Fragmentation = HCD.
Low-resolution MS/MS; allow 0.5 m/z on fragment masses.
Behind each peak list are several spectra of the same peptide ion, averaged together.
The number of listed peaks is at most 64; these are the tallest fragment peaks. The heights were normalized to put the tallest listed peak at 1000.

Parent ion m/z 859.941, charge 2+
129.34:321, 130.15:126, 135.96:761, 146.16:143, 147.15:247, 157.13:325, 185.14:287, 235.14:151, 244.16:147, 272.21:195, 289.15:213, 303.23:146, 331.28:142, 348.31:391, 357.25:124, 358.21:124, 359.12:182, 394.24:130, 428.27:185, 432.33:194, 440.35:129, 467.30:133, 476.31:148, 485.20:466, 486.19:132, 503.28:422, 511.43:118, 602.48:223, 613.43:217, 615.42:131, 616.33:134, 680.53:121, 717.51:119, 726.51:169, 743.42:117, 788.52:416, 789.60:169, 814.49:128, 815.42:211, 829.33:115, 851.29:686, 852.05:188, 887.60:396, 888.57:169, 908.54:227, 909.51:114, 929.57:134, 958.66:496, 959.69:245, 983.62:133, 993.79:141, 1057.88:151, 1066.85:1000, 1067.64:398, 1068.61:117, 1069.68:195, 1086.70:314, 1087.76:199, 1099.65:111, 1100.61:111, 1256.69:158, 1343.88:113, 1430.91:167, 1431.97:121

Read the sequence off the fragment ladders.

Charge 2+ and m/z 859.941 put the neutral mass of the precursor at 1717.867 Da.

Start at 19.018 (water plus a proton) and follow the y series from the C-terminus:
y1 147.15: +128.13 = K/Q
y3 331.28: +184.13 = a gap that may be A + L/I, or P + S (this step gives no order)
y4 432.33: +101.05 = T
y5 503.28: +70.95 = A
y6 602.48: +99.20 = V
y7 717.51: +115.03 = D
y8 788.52: +71.01 = A
y9 887.60: +99.08 = V
y10 958.66: +71.06 = A
y11 1086.70: +128.04 = K/Q
y13 1256.69: +169.99 = a gap that may be A + V, or G + L/I (this step gives no order)
y14 1343.88: +87.19 = S
y15 1430.91: +87.03 = S
Delta mass, final y ion to intact peptide (MH+): 287.96 = a stretch of undetermined residues

Sequence with mass gaps: [287.96 Da]SS[169.99 Da](K/Q)AVADVAT[184.13 Da](K/Q).

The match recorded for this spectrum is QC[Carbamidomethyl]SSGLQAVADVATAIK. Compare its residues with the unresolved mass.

QC[Carbamidomethyl] accounts for the 287.96 gap (calc. 288.089).
GL accounts for the 169.99 gap (calc. 170.106).
AI accounts for the 184.13 gap (calc. 184.121).
Whole peptide: calculated 1717.867 Da, measured 1717.867.

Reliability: 99%
Fragment annotation:
147.15	y1
331.28	y3
432.33	y4
503.28	y5
602.48	y6
717.51	y7
788.52	y8
887.60	y9
958.66	y10
1086.70	y11
1256.69	y13
1343.88	y14
1430.91	y15
289.15	b2
1069.68	y11-NH3
272.21	b2-NH3
358.21	b3-H2O
359.12	b3-NH3
615.42	b6-H2O
616.33	b6-NH3
743.42	b7-H2O
814.49	b8-H2O
815.42	b8-NH3
1099.65	b11-H2O
1100.61	b11-NH3
348.31	a3
851.29	parent-H2O++
789.60	y8 isotope
888.57	y9 isotope
959.69	y10 isotope
1087.76	y11 isotope
1431.97	y15 isotope